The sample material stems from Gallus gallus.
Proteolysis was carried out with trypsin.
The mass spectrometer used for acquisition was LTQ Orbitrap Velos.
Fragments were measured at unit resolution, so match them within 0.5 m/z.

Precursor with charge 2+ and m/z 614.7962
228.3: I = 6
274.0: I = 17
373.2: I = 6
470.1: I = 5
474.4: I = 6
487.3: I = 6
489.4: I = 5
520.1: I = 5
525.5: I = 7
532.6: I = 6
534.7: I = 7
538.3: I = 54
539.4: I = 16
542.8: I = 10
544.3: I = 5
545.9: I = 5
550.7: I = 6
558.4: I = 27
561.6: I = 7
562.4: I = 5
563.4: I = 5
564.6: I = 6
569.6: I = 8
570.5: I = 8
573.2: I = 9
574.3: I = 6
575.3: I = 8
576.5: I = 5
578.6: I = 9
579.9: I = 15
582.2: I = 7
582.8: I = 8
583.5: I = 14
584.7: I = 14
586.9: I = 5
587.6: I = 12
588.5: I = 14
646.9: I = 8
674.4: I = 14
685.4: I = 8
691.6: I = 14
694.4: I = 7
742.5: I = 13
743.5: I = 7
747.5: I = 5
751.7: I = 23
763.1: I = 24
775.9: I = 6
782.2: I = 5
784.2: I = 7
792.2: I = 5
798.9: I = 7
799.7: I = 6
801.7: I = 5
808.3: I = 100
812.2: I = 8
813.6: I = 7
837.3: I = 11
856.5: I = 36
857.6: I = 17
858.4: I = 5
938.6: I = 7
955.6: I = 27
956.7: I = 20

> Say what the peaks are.
| m/z | ion |
|---|---|
| 538.3 | y4 |
| 685.4 | y5 |
| 742.5 | y6 |
| 856.5 | y7 |
| 955.6 | y8 |
| 558.4 | y9++ |
| 274.0 | b2 |
| 373.2 | b3 |
| 487.3 | b4 |
| 544.3 | b5 |
| 691.6 | b6 |
| 938.6 | y8-NH3 |
| 674.4 | b6-NH3 |
| 539.4 | y4 13C |
| 743.5 | y6 13C |
| 857.6 | y7 13C |
| 956.7 | y8 13C |

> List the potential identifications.
LC(+57.02)VNGFPFM(+15.99)K (near certain)

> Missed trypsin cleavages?
Zero.